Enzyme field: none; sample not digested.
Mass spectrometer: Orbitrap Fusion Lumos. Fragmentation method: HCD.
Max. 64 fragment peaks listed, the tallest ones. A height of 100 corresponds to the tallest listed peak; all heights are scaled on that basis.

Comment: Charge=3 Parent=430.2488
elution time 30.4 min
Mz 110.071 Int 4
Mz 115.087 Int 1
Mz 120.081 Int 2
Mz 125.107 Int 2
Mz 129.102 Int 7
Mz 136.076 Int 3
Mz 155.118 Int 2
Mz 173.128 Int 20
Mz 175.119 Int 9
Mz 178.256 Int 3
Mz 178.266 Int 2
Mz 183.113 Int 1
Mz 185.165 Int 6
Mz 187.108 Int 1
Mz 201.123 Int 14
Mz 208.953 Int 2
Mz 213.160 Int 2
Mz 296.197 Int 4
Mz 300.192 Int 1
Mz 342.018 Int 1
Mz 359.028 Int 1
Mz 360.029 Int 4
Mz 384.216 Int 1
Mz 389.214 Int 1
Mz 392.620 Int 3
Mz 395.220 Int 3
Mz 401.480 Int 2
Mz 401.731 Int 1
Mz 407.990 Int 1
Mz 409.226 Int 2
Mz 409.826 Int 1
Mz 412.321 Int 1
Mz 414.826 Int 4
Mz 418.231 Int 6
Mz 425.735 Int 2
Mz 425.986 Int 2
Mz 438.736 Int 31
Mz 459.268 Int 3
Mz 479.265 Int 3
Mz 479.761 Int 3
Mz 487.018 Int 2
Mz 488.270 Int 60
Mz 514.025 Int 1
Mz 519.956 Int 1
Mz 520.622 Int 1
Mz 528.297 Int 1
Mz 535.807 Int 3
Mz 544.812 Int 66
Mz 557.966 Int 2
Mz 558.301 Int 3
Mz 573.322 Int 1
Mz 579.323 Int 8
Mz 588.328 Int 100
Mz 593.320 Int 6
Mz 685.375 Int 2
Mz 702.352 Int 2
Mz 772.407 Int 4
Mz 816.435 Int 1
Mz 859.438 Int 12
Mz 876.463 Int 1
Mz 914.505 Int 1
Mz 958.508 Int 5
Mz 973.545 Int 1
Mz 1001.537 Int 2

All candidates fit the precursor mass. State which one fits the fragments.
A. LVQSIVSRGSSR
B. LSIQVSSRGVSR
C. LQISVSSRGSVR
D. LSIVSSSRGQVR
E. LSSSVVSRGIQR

Select D (LSIVSSSRGQVR).

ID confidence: very high
Fragment ions:
a(2)	173.128
y(1)	175.119
b(2)-H2O	183.113
internal IV-CO	185.165
internal VS	187.108
b(2)	201.123
internal IV	213.160
b(3)-H2O	296.197
internal SIV	300.192
y(7)++	395.220
y(8)++	438.736
y(4)	459.268
y(9)-H2O++	479.265
y(9)-NH3++	479.761
y(9)++	488.270
y(10)-H2O++	535.807
y(10)++	544.812
y(11)-H2O++	579.323
y(11)++	588.328
y(6)-NH3	685.375
y(7)-NH3	772.407
y(8)-NH3	859.438
y(8)	876.463
y(9)-NH3	958.508